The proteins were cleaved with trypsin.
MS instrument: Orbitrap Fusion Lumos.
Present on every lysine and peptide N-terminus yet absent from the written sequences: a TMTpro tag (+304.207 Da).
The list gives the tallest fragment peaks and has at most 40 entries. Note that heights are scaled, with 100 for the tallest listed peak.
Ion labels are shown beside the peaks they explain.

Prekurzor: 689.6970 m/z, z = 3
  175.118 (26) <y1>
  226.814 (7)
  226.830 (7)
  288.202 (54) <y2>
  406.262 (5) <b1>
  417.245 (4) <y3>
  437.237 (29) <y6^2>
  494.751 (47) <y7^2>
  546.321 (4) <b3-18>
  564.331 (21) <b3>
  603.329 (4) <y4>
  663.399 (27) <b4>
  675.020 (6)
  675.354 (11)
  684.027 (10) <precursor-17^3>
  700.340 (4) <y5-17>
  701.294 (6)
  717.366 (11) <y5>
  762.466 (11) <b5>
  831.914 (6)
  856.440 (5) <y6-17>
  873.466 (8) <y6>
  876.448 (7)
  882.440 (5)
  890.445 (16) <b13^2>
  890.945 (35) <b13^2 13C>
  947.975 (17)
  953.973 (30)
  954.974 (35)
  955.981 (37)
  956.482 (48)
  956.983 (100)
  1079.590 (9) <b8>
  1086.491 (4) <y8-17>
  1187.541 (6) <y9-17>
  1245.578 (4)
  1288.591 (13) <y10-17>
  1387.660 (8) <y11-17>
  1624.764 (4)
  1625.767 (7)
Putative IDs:
  TGTVVTTDDRNWELR | 0.99
Chemical formula: C82[13C]7H144N24[15N]2O30
Theoretical neutral mass: 2066.0717 Da
Error: -1.2 ppm
Bond coverage: 11 of 14
Residues the ladder does not order: G2-T3, T6-D8